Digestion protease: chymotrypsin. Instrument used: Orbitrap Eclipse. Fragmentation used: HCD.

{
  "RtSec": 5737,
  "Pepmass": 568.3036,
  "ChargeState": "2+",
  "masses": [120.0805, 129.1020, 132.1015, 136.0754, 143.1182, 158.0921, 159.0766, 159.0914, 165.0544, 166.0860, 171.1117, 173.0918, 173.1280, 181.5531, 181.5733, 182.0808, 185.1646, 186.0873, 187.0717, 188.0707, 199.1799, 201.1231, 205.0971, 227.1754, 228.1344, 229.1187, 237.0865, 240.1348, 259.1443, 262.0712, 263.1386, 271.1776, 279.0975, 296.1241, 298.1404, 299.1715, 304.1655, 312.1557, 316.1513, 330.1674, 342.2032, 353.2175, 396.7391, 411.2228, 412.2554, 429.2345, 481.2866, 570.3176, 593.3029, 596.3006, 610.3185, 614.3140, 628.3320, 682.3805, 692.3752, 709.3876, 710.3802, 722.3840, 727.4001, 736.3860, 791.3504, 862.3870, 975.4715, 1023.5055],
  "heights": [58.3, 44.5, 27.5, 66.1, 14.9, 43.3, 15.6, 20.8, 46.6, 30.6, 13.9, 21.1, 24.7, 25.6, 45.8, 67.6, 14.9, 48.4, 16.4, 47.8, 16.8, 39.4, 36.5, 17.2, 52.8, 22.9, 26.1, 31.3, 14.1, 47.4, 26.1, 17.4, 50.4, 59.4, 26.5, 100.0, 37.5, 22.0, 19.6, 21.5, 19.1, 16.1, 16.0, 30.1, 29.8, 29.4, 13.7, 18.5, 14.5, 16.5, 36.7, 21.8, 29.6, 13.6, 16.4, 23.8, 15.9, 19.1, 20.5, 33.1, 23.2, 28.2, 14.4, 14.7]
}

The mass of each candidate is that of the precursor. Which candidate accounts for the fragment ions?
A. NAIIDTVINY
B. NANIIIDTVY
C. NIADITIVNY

A. b and y ions that find a matching peak: 7 for A, 3 for B and 5 for C.

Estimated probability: 99%
Ion assignments:
* 136.0754 = imm Y
* 158.0921 = a2
* 182.0808 = y1
* 186.0873 = b2
* 271.1776 = a3
* 279.0975 = y2-NH3
* 296.1241 = y2
* 298.1404 = internal DTV-H2O
* 299.1715 = b3
* 312.1557 = internal IDT-H2O
* 316.1513 = internal DTV
* 330.1674 = internal IDT
* 342.2032 = internal IID
* 412.2554 = b4
* 429.2345 = internal IDTV
* 610.3185 = b6-H2O
* 628.3320 = b6
* 709.3876 = b7-H2O
* 727.4001 = b7